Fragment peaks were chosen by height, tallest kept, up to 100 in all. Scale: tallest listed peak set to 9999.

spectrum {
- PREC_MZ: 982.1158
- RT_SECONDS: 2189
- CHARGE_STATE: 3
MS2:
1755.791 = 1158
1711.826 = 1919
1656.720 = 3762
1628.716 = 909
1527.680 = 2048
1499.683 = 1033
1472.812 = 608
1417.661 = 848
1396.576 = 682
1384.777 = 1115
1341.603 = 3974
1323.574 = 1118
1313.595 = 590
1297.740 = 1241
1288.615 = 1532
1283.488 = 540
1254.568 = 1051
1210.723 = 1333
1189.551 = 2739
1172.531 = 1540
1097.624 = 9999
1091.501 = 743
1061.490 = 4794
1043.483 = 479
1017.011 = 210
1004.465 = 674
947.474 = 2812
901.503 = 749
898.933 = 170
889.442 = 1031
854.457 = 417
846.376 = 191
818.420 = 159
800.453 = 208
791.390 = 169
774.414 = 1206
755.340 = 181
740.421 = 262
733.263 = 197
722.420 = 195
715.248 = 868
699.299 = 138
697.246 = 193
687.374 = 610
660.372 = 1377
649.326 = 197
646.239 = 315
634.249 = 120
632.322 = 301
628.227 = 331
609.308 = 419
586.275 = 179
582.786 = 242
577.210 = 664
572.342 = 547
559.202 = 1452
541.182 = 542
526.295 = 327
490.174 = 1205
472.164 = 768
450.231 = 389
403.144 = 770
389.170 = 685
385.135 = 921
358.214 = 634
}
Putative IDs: {"LFLSEDRDDYSWEVQGDDNPITSSR": "99%"}
Elemental formula: C126H186N34O48 | Theoretical neutral mass: 2943.3159 Da | Intensity explained: 46% | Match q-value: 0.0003 | Precursor neutral mass: 2943.326 Da
Annotated peaks: y4 = 450.231, y11-H2O^2 = 586.275, y6 = 660.372, b12-H2O^2 = 755.340, y7 = 774.414, y8 = 889.442, y9 = 1004.465, y10-H2O = 1043.483, y10 = 1061.490, b9 = 1091.501, y11-NH3 = 1172.531, y11 = 1189.551, b10 = 1254.568, y12 = 1288.615, b11-H2O = 1323.574, b11 = 1341.603, y13 = 1417.661, a12 = 1499.683, b12 = 1527.680, b13 = 1656.720, b14 = 1755.791

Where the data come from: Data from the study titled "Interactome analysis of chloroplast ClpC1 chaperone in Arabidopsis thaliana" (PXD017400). The sample was taken from Arabidopsis thaliana. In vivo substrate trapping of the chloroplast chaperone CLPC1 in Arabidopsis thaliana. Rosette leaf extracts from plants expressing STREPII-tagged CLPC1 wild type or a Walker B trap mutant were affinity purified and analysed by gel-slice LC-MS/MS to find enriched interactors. Sample conditions: material: rosette leaf, StrepTactin affinity eluate. The digest was prepared with trypsin. The mass spectrometer used for acquisition was Q Exactive.